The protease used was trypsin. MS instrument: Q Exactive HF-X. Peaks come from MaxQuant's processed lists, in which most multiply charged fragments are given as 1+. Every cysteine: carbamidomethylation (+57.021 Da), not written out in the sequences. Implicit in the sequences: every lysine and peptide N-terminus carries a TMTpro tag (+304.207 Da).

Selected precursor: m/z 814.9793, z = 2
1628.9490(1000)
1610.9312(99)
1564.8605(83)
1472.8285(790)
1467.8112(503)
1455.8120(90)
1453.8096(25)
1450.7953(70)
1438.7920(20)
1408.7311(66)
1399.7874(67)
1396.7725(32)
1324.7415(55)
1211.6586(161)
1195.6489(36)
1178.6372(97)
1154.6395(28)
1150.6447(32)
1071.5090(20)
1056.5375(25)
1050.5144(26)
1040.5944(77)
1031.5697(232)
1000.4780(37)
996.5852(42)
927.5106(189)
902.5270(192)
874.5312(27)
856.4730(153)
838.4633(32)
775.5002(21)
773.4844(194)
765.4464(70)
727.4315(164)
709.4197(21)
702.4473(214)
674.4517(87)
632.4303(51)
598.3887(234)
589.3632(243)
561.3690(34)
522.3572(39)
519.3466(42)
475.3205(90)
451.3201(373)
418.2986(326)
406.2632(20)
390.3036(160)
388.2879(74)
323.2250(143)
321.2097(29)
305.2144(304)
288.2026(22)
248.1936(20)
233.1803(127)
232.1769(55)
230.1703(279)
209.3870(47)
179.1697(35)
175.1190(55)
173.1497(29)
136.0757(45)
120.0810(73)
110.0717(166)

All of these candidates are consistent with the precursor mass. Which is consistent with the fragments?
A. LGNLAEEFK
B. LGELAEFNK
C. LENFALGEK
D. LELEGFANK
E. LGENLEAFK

Candidate A: LGNLAEEFK.

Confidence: almost certain, 99%
Peak annotations:
| m/z | ion |
|---|---|
| 1628.9490 | precursor |
| 451.3201 | y1 |
| 418.2986 | b1 |
| 305.2144 | whole tag |
| 589.3632 | b3 |
| 598.3887 | y2 |
| 1031.5697 | b7 |
| 702.4473 | b4 |
| 773.4844 | b5 |
| 902.5270 | b6 |
| 927.5106 | y5 |
| 727.4315 | y3 |
| 1211.6586 | y8 |
| 390.3036 | a1 |
| 856.4730 | y4 |
| 1178.6372 | b8 |
| 475.3205 | b2 |
| 674.4517 | a4 |
| 1040.5944 | y6 |
| 120.0810 | imm. F |
| 561.3690 | a3 |
| 838.4633 | y4-H2O |
| 1150.6447 | a8 |
| 1154.6395 | y7 |
| 874.5312 | a6 |
| 709.4197 | y3-H2O |